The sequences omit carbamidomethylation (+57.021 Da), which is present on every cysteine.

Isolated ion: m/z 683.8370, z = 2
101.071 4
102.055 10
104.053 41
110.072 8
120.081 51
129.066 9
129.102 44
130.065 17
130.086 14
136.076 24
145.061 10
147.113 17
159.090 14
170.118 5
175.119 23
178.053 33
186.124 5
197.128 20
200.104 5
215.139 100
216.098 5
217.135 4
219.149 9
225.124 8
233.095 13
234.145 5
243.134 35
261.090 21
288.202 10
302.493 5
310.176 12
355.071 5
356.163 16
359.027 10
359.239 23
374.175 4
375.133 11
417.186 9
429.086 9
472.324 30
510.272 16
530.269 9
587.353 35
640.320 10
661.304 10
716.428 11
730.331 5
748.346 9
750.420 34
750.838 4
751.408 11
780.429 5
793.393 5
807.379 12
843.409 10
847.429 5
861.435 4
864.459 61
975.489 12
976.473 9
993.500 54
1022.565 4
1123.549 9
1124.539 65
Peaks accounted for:
175.12,y1+
288.20,y2+
359.24,y3+
472.32,y4+
587.35,y5+
750.42,y6+
864.46,y7+
993.50,y8+
1124.54,y9+
243.13,b2+
374.18,b3+
847.43,y7-NH3+
975.49,y8-H2O+
976.47,y8-NH3+
225.12,b2-H2O+
356.16,b3-H2O+
102.06,a1+
215.14,a2+
233.10,int ME-CO
261.09,int ME
375.13,int MEN
104.05,immonium M
136.08,immonium Y
Suggested sequence: EIMENYN(+0.98)IALR
Confidence: firm
Molecular formula: C59H95N15O20S | Error: -0.3 ppm | Share of listed intensity explained: 58% | Bond coverage: 9 of 10 | Neutral mass: 1365.659 Da | Residues whose order the peaks leave open: E1-I2

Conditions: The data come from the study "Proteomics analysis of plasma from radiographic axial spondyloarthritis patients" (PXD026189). Source organism: Homo sapiens. Recorded for this sample: material: depleted plasma; time: baseline; treatment: none (pre-treatment); clinical group: axial spondyloarthritis, non-responder. The sample was digested using trypsin. For these measurements the instrument was Q Exactive HF.